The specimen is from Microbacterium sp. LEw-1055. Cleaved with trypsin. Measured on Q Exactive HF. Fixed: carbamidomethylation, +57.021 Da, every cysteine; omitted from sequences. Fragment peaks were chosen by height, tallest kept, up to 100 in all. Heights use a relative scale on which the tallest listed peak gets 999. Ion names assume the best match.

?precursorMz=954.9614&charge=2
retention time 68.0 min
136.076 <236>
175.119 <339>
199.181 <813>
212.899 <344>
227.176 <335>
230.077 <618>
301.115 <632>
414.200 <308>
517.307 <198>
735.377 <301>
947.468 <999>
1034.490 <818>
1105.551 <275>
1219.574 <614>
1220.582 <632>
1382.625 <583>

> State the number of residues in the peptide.
Its length is 18 residues.

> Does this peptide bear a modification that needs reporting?
Modifications to report: none.

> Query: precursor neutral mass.
That works out to 1907.908 Da: (m/z − 1.00728) × 2.

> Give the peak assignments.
{"175.12": "y1", "517.31": "y5", "735.38": "y7", "947.47": "y9", "1034.49": "y10", "1105.55": "y11", "1219.57": "y12", "1382.63": "y13", "227.18": "b2", "199.18": "a2", "230.08": "internal-ND", "301.12": "internal-NDA", "414.20": "internal-INDA", "136.08": "immonium Y", "1220.58": "y12+i"}

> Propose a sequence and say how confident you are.
1. IINDAYNASPDSMSAALR (0.99)

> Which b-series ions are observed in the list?
b2.

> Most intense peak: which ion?
Ion y9 is the peak at m/z 947.468: the last 9 residues (PDSMSAALR), charge 1+.